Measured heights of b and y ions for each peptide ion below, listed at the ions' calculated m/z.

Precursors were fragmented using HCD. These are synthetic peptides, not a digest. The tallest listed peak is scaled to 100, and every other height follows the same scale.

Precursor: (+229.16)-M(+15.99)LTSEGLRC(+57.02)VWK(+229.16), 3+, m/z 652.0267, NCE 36
| 376.28 | 53 | y1
| 377.21 | 13 | b1
| 489.28 | 5 | y5++
| 490.29 | 5 | b2
| 545.82 | 3 | y6++
| 562.36 | 89 | y2
| 567.31 | 8 | b8++
| 574.33 | 100 | y7++
| 591.34 | 5 | b3
| 638.86 | 13 | y8++
| 661.42 | 29 | y3
| 678.37 | 5 | b4
| 682.37 | 87 | y9++
| 732.90 | 32 | y10++
| 789.44 | 53 | y11++
| 807.41 | 11 | b5
| 821.45 | 50 | y4
| 864.43 | 13 | b6
| 977.52 | 5 | b7
| 1147.66 | 11 | y7

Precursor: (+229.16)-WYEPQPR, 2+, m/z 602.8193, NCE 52
| 175.12 | 52 | y1
| 272.17 | 67 | y2
| 400.23 | 4 | y3
| 416.25 | 100 | b1
| 497.28 | 79 | y4
| 579.31 | 60 | b2
| 708.36 | 40 | b3
| 789.39 | 4 | y6

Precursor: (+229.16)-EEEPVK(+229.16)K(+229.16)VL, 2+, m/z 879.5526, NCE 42
| 231.17 | 15 | y2
| 359.21 | 82 | b1
| 473.35 | 6 | y4++
| 488.26 | 93 | b2
| 571.41 | 40 | y6++
| 585.84 | 14 | b6++
| 588.43 | 35 | y3
| 617.30 | 100 | b3
| 700.45 | 6 | y8++
| 714.35 | 33 | b4
| 764.47 | 38 | b7++
| 813.42 | 26 | b5
| 814.01 | 11 | b8++
| 945.69 | 33 | y4
| 1044.75 | 7 | y5
| 1141.81 | 35 | y6
| 1170.68 | 18 | b6
| 1270.85 | 7 | y7
| 1399.89 | 9 | y8

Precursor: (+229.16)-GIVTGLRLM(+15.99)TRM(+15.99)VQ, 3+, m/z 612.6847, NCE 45
| 147.08 | 60 | y1
| 246.14 | 10 | y2
| 287.19 | 32 | b1
| 400.28 | 100 | b2
| 463.80 | 39 | b7++
| 499.34 | 72 | b3
| 520.34 | 6 | b8++
| 549.28 | 8 | y4
| 600.39 | 35 | b4
| 644.39 | 6 | b10++
| 657.41 | 77 | b5
| 669.36 | 31 | y11++
| 770.50 | 28 | b6

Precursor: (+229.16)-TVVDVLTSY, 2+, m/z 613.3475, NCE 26
| 182.08 | 28 | y1
| 269.11 | 56 | y2
| 370.16 | 17 | y3
| 529.35 | 9 | b3
| 644.38 | 42 | b4
| 743.45 | 100 | b5
| 856.53 | 93 | b6
| 957.58 | 50 | b7

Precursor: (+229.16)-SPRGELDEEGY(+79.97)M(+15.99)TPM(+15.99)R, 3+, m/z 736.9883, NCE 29
| 175.12 | 9 | y1
| 285.68 | 6 | b3++
| 317.20 | 4 | b1
| 378.71 | 12 | b5++
| 419.21 | 10 | y3
| 435.26 | 7 | b6++
| 492.77 | 100 | b7++
| 520.25 | 2 | y4
| 557.29 | 21 | b8++
| 621.81 | 29 | b9++
| 650.32 | 6 | b10++
| 667.29 | 1 | y5
| 771.84 | 6 | b11++
| 845.36 | 4 | b12++
| 895.88 | 5 | b13++
| 967.34 | 4 | y7
| 1017.92 | 2 | b15++
| 1225.43 | 3 | y9

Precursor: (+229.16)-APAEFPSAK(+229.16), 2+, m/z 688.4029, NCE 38
| 301.21 | 93 | b1
| 316.20 | 4 | y4++
| 376.28 | 25 | y1
| 389.74 | 1 | y5++
| 398.26 | 4 | b2
| 447.31 | 14 | y2
| 469.30 | 8 | b3
| 534.34 | 8 | y3
| 538.30 | 3 | y8++
| 598.34 | 42 | b4
| 631.40 | 100 | y4
| 745.41 | 23 | b5
| 778.47 | 31 | y5
| 842.46 | 2 | b6
| 907.51 | 8 | y6
| 929.49 | 2 | b7
| 978.55 | 7 | y7
| 1000.53 | 3 | b8
| 1075.60 | 51 | y8